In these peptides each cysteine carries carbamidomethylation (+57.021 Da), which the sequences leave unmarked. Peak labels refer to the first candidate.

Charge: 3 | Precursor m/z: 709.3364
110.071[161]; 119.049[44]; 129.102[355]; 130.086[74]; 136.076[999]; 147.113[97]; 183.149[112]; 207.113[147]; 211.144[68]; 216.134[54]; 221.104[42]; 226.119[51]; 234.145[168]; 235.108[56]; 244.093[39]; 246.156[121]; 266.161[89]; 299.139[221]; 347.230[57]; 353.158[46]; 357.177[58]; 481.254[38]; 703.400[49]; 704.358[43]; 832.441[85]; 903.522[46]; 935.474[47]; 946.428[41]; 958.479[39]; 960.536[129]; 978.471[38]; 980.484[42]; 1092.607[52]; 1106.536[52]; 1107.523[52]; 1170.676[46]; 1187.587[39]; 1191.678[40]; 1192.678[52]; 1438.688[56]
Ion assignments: no assignments
Matches: no confident match
Precursor neutral mass: 2124.987 Da

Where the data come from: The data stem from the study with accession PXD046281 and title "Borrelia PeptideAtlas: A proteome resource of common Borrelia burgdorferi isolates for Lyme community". The sample was prepared from Borreliella burgdorferi. Conditions of this sample: run type: fraction series; strain: B31-5A4; extract: total proteome, high pH reversed-phase fractionation; fraction: fraction 9.